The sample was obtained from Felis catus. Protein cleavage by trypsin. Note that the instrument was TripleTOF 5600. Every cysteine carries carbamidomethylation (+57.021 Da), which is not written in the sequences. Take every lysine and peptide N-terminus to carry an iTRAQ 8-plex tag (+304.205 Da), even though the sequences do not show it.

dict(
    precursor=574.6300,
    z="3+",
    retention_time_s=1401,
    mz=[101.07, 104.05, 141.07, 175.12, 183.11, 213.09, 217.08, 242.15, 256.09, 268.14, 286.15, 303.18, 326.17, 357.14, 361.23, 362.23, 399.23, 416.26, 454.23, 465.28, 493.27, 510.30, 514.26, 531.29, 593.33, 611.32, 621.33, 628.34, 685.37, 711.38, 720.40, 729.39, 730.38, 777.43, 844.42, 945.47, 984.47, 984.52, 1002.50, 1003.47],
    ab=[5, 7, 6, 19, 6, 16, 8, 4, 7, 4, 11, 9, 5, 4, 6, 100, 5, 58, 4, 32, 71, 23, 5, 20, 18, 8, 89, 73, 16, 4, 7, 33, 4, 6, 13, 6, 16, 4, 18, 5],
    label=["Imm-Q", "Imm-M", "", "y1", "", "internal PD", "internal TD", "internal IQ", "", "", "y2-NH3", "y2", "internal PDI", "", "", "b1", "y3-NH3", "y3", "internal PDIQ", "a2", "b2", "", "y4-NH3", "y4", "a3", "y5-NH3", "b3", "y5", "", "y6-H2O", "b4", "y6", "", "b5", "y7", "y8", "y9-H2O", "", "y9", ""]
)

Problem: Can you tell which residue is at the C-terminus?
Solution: Arginine, written R.

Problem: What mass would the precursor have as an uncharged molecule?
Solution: It is 1720.868 Da, since (m/z − 1.00728) × 3 gives that value.

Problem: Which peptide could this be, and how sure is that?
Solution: GMQVGTDTPDIQR
Assignment confidence: near certain

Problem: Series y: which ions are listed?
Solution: y1, y2, y3, y4, y5, y6, y7, y8 and y9.

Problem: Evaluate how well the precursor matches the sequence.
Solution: Computed m/z 574.6313, giving -2.3 ppm error.